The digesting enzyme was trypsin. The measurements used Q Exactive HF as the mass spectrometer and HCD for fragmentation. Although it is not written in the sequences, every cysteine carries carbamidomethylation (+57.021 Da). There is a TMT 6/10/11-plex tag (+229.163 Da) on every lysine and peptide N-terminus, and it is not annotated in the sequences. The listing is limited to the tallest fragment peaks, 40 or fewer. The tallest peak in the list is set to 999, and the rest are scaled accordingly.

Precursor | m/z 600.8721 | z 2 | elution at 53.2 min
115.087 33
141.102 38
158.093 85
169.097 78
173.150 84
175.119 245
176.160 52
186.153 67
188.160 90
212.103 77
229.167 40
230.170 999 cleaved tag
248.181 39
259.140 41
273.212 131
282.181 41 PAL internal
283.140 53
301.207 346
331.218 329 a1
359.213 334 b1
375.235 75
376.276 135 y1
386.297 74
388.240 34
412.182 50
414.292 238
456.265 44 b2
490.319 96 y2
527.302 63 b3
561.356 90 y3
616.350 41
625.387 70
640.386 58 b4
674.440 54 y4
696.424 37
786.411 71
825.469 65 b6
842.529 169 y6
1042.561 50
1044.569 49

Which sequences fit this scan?
EPALANK
Posterior probability: 0.99
Probable co-eluting peptide: ALPNAEVTR, 2+, precursor 600.35. Ions: y1 175.119, y3 375.235, b2 414.292, b4 625.387, b5 696.424, y7 786.411